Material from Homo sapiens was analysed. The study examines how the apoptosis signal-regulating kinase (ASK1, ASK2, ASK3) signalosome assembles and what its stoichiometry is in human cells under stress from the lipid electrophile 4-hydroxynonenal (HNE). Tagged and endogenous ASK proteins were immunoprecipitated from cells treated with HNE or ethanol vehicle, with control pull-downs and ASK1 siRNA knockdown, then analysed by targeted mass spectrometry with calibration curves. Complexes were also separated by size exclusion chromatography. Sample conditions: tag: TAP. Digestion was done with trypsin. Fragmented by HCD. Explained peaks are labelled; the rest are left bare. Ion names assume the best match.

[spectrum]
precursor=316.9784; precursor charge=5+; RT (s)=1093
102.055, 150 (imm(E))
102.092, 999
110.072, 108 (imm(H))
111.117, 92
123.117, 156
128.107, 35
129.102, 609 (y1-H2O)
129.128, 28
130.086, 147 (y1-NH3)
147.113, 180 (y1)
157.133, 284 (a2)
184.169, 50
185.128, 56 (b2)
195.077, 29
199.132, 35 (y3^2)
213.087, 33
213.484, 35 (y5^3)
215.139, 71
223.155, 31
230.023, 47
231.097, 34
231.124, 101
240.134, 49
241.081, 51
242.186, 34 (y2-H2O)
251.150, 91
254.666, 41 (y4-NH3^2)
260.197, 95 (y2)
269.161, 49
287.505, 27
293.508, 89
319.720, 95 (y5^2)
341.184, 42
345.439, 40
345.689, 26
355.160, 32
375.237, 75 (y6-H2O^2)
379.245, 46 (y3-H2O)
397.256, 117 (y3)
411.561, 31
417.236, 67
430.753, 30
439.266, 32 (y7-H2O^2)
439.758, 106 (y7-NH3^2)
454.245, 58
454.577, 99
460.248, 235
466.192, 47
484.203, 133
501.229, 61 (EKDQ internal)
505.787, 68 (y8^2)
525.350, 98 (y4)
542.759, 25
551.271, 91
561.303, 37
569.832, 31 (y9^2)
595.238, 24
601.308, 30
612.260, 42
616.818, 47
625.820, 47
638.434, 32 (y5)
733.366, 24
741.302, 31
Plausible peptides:
#1 AIEEKDQEIKHLK (0.99)
Mods: none; Chemical formula: C69H117N19O23; Calculated monoisotopic mass: 1579.8570 Da; Precursor error: -0.9 ppm; Intensity explained: 43%; Backbone bonds with an ion: 8 of 12; Protein: Mitogen-activated protein kinase kinase kinase 5 (MAP3K5, Q99683); Protein's organism: Homo sapiens; Order taken from the database: A1-I2, D6-E8